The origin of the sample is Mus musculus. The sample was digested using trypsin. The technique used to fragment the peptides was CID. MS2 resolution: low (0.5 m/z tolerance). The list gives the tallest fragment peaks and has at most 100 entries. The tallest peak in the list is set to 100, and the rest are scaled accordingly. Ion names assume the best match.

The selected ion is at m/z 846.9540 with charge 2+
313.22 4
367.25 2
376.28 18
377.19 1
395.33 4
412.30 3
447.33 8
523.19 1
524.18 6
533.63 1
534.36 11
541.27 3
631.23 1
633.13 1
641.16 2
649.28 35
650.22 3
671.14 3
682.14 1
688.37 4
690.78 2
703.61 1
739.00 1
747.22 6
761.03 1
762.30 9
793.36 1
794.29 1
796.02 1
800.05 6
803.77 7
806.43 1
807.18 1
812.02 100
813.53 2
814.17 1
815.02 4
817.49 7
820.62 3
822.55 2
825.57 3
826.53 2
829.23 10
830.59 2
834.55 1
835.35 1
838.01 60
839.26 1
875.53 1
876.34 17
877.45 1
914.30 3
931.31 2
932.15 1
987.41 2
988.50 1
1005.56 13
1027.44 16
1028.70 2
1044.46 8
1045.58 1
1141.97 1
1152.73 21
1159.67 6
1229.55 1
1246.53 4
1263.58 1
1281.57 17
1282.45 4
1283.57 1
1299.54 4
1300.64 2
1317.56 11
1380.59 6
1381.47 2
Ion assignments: y1 +K[+229.1629] at 376.28, y2 +A at 447.33, y3 +S at 534.36, y4 +D at 649.28, y5 +I at 762.30, y6 +N at 876.34, y7 +E at 1005.56, y8 +F at 1152.73, y9 +E at 1281.57, y10 +V at 1380.59, b3 +QAL at 313.22, b4 +V at 412.30, b5 +E at 541.27, b6 +F at 688.37, b7 +E at 817.49, b8 +N at 931.31, b9 +I at 1044.46, b10 +D at 1159.67, b11 +S at 1246.53, b12 +A at 1317.56, y7-H2O at 987.41, b4-NH3 at 395.33, b5-NH3 at 524.18, b8-NH3 at 914.30, b9-NH3 at 1027.44, b12-H2O at 1299.54, precursor-H2O++ at 838.01, y1 isotope at 377.19, y4 isotope at 650.22, y6 isotope at 877.45, b8 isotope at 932.15, b9 isotope at 1045.58, y9 isotope at 1282.45, y10 isotope at 1381.47
Hits:
#1 QALVEFENIDSAK[+229.1629] (very high)
Formula: C72[13C]4H122N17[15N]O25; Mass error: +0.1 ppm; Backbone bonds with an ion: 10 of 12; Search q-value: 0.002; From protein: Heterogeneous nuclear ribonucleoprotein L-like (Hnrnpll, Q921F4); Species: Mus musculus; Residues whose order the peaks leave open: Q1-L3